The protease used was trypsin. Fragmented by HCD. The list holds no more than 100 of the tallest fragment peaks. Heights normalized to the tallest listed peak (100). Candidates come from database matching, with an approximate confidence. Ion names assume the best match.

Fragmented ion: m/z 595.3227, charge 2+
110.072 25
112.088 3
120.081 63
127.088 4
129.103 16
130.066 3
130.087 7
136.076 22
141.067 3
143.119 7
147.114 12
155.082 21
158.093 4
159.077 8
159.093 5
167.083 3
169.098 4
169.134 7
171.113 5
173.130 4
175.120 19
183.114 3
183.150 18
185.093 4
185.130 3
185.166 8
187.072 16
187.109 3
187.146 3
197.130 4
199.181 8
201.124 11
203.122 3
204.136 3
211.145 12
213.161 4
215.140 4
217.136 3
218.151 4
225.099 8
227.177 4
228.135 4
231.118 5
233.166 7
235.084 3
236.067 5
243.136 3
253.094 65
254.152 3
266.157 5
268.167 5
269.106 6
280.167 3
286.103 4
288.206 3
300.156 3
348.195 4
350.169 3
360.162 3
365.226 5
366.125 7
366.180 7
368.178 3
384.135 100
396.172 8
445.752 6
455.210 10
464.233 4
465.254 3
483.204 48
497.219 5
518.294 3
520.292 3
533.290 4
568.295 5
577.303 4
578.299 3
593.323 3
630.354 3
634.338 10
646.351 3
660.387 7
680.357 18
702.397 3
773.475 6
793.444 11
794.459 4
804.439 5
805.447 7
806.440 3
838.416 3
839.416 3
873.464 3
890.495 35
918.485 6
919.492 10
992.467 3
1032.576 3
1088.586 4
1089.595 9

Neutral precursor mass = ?
1188.631 Da. Working: subtract the proton mass 1.00728 from the m/z, then multiply by 2.

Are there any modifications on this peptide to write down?
No, none to report.

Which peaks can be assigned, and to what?
120.08 = imm F; 890.50 = y7; 175.12 = y1; 680.36 = y5; 187.07 = b2; 793.44 = y6; 159.08 = a2; 445.75 = y7++; 158.09 = y1-NH3; 533.29 = y4; 300.16 = b3; 873.46 = y7-NH3; 288.21 = y2; 112.09 = imm R-NH3

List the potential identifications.
DALPLFNMLR (0.99)

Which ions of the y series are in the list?
y1, y2, y4, y5, y6 and y7.

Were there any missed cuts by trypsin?
Count: 0.

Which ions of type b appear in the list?
b2 and b3.